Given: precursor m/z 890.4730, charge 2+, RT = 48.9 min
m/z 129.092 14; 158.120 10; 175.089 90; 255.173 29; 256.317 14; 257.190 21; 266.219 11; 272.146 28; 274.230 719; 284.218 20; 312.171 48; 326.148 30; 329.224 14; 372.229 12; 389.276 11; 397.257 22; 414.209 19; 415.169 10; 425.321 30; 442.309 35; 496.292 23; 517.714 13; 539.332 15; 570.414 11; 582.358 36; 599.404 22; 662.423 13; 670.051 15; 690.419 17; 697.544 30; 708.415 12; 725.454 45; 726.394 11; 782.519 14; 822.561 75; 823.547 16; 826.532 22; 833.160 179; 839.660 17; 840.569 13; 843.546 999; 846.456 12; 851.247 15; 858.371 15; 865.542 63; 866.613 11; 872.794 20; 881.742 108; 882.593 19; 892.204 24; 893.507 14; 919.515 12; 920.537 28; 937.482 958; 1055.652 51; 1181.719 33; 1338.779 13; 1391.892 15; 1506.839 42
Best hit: DRGLPSVPDPFPLDVR
Est. probability: 0.60
Also possible: none
Precursor neutral mass: 1778.931 Da
Fragment annotation: 726.39 [y(13)++]; 937.48 [b(9)]

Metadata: MS/MS fragmentation: HCD. These are synthetic peptides, not a digest.